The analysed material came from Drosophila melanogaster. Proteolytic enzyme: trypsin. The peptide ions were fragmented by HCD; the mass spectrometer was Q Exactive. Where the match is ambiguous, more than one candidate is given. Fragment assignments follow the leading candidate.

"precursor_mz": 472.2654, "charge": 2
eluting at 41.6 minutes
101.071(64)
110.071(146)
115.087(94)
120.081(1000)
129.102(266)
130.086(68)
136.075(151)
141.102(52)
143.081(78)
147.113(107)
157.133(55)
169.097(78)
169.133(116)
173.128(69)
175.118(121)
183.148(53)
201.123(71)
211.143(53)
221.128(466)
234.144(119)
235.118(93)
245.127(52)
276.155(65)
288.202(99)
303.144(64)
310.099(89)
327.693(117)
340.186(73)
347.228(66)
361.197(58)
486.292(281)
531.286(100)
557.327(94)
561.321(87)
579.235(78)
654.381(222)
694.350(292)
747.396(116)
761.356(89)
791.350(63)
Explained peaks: [(115.087, "a2"), (120.081, "Imm-F"), (129.102, "y1-H2O"), (130.086, "y1-NH3"), (143.081, "b2"), (147.113, "y1"), (276.155, "y2"), (327.693, "y6++"), (340.186, "int(PIE)"), (486.292, "y4"), (557.327, "y5"), (654.381, "y6")]
Call: AAFPAPIEK 99%
PTMs: none | Theoretical neutral mass: 942.5175 Da | Mass error: -1.3 ppm | Explained intensity: 45% | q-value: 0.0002 | Neutral mass: 942.516 Da | Termini: one end was not made by the enzyme